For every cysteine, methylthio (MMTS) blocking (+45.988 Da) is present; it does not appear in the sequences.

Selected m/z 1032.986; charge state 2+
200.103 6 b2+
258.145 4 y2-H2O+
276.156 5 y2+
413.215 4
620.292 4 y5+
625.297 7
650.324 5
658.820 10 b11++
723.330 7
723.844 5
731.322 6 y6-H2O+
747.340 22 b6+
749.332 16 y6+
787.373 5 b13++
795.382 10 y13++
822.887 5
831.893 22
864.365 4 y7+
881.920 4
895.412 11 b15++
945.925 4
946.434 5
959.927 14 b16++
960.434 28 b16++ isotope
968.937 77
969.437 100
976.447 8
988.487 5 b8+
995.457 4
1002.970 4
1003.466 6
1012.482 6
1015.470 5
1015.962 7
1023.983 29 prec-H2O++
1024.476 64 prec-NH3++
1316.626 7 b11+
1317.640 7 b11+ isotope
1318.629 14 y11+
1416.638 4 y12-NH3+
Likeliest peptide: AQFERDLQGRDEQSEEK - 99%
Modified residues: none | Elemental formula: C84H133N27O34 | Monoisotopic mass: 2063.9508 Da | Explained intensity: 49% | Bonds covered: 10 of 16 | Protein: Myosin-9 (Myh9, Q8VDD5) | Location: 1567-1583 | Order not shown by the fragments: A1-Q2, F3-E4, R5-D6, L7-Q8, G9-R10, S14-E15

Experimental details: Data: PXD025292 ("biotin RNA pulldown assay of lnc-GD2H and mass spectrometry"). The sample was obtained from Mus musculus. The sample: strain: C2C12; material: myoblast cell protein extract; treatment: biotinylated lnc-GD2H RNA pulldown; extract: streptavidin RNA pulldown, excised gel band. Enzymatic digestion was performed using trypsin. The instrument was Q Exactive.